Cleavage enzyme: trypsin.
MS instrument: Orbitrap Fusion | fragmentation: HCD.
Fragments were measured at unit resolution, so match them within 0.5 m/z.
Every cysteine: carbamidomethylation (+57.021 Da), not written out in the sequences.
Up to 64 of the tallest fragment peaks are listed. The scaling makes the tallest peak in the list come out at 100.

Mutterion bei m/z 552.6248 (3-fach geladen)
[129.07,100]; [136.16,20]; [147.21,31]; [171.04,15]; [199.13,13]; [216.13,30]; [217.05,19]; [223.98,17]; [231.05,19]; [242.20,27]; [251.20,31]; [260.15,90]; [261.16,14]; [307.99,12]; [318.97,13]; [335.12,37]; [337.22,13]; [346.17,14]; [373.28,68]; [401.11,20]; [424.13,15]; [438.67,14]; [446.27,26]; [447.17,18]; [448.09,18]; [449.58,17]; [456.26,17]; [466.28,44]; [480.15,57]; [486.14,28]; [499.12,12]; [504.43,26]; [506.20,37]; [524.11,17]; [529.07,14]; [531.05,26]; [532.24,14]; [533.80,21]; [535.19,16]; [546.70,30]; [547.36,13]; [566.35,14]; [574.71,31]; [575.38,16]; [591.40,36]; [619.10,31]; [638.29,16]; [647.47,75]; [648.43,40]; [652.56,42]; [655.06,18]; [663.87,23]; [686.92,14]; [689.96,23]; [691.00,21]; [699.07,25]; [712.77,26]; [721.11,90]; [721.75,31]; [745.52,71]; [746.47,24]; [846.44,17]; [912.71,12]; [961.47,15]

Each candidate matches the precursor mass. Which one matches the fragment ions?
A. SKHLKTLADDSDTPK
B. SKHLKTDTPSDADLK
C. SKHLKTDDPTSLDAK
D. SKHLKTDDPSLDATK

Final answer: B, SKHLKTDTPSDADLK.

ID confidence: 99%
Matched peaks: y1 +K (147.21) | y2 +L (260.15) | y4 +AD (446.27) | y7 +PSD (745.52) | y7++ (373.28) | y8 +T (846.44) | y8++ (424.13) | y9 +D (961.47) | y12++ +LKT (652.56) | y13++ +H (721.11) | b2 +SK (216.13) | b4 +HL (466.28) | b8++ (456.26) | b13++ (699.07) | y1-H2O (129.07) | y2-H2O (242.20) | b2-NH3 (199.13) | b13-H2O++ (689.96) | precursor-H2O+++ (546.70) | y7 isotope (746.47)